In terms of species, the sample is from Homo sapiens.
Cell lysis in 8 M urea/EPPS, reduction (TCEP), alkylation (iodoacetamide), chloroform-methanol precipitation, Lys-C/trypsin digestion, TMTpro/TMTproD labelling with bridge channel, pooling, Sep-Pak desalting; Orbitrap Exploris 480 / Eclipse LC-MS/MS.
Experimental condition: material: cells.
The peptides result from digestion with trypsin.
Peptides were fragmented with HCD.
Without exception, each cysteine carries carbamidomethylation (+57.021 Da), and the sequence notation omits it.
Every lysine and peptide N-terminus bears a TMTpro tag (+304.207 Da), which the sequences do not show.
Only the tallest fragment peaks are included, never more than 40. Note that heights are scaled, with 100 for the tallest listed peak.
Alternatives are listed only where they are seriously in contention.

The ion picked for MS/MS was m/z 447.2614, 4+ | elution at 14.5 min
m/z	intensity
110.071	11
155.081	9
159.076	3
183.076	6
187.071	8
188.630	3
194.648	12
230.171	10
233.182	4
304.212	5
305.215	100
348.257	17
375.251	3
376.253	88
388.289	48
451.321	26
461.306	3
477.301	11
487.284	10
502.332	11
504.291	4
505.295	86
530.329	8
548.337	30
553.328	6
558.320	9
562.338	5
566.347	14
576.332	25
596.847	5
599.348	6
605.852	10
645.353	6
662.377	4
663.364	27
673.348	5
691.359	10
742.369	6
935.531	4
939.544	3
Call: AEADKN[-17.0265]DK (0.90)
Modified residues: ammonia loss on N6
Chemical formula: C59[13C]21H131N13[15N]6O25
Theoretical neutral mass: 1785.0090 Da
Explained intensity: 79%
Bonds covered: 7 of 7
Neutral mass: 1785.016 Da
Order not fixed by the main ion series: none
Marked peaks:
int(AD-CO): 159.076
int(AD): 187.071
cleaved tag: 305.215
a1: 348.257
b1: 376.253
y1: 451.321
a2: 477.301
b2-H2O: 487.284
int(KN[-17.0265]-CO): 502.332
b2: 505.295
int(KN[-17.0265]): 530.329
y4^2+: 548.337
b5-H2O^2+: 553.328
b3-H2O: 558.320
b5^2+: 562.338
y2: 566.347
b3: 576.332
y5-H2O^2+: 596.847
y5^2+: 605.852
y3-H2O: 645.353
y3: 663.364
b4-H2O: 673.348
b4: 691.359